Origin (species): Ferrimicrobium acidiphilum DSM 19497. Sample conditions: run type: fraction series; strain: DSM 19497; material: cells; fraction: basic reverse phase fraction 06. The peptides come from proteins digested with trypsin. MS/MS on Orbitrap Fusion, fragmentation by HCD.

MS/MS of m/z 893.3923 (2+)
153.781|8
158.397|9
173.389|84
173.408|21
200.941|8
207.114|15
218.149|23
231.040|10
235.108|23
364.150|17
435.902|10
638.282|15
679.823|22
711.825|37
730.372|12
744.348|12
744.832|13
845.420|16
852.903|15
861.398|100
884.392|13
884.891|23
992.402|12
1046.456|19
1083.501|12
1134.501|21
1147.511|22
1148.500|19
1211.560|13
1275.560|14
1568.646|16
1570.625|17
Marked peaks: 207.114: a2, 218.149: y2, 235.108: b2, 364.150: b3, 638.282: y13++, 679.823: y14-CH4SO++, 711.825: y14++, 730.372: y8-CH4SO, 861.398: prec-CH4SO++, 884.392: prec-H2O++, 884.891: prec-NH3++, 992.402: b9, 1046.456: y10, 1083.501: y11-CH4SO, 1134.501: b11, 1147.511: y11, 1211.560: y13-CH4SO, 1275.560: y13, 1568.646: b15
Leading candidate: AYEFGATHDAASM[+15.9949]AEAK - 0.99
Mods: oxidation on M13 | Formula: C76H112N20O28S | Mass error: +1.4 ppm | Share of listed intensity explained: 64% | Bond coverage: 8 of 16 | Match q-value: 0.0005 | From protein: Putative alcohol dehydrogenase D (adhD, A0A0D8FUA1) | Order not shown by the fragments: A1-Y2, G5-A6, H8-D9, S12-E15, A16-K17